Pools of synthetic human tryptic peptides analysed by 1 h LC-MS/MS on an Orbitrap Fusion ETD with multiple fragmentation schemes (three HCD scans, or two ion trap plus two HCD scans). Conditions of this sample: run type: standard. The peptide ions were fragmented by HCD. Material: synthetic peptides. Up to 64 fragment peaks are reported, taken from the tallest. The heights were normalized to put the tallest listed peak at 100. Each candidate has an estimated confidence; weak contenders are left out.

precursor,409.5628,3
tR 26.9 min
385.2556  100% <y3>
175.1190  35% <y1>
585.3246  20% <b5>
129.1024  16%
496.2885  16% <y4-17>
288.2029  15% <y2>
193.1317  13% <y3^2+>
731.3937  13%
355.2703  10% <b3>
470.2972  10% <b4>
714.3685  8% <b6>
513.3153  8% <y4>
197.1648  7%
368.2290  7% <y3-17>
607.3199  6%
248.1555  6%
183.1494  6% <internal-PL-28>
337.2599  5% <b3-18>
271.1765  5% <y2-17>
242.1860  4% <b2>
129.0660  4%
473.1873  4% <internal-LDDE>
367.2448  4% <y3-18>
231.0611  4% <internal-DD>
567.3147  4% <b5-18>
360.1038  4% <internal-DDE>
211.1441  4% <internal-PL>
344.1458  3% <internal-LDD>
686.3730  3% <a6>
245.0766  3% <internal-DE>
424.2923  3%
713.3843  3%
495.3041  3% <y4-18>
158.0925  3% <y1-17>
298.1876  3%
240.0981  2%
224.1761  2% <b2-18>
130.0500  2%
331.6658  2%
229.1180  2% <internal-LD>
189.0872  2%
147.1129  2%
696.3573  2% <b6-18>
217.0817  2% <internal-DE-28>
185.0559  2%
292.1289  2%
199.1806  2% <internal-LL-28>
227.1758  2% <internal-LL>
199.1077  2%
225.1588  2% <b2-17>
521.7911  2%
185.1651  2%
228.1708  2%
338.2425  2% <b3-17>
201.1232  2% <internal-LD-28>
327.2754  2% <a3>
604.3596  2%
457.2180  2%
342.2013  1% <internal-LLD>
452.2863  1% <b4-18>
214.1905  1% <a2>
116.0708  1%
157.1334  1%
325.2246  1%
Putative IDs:
1. KLLDDEQPLR (high, 99%)
Modifications: none
Chemical formula: C53H91N15O18
Mass error: -0.1 ppm
Intensity explained: 78%
Bond coverage: 8 of 9
Measured neutral mass: 1225.667 Da
Order taken from the database: K1-L2